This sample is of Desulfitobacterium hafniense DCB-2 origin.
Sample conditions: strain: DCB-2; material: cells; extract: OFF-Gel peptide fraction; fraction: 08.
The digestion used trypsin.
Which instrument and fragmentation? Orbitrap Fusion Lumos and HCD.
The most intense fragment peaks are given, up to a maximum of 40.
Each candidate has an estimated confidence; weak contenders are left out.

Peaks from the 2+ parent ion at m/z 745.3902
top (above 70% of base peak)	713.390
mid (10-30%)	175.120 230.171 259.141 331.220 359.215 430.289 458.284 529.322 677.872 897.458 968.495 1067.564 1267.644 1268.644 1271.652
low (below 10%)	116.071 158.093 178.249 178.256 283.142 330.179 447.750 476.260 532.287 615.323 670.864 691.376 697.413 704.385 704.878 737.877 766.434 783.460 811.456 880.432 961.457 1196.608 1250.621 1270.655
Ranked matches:
1. [TMT6plex]-EVAPANM[Oxidation]GQATR (confident, 99%)
Modifications: a TMT 6/10/11-plex tag on the N-terminus and oxidation on M7
Formula: C58[13C]4H105N18[15N]O21S
Theoretical neutral mass: 1488.7558 Da
Intensity explained: 72%
Bonds covered: 7 of 11
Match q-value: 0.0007
Taxon: Desulfitobacterium hafniense
Precursor neutral mass: 1488.766 Da
Residues the ladder does not order: P4-A5, G8-T11
Marked peaks:
y1-17	158.09
y1	175.12
tag ion	230.17
y2-17	259.14
int. PAN	283.14
y3-17	330.18
a1	331.22
b1	359.22
a2	430.29
b2	458.28
b3	529.32
y5	532.29
y6-64	615.32
b5	697.41
precursor-64^2+	713.39
a6	783.46
b6	811.46
y9-64	897.46
y9	961.46
y10-64	968.50
y11-64	1067.56
b10-18	1196.61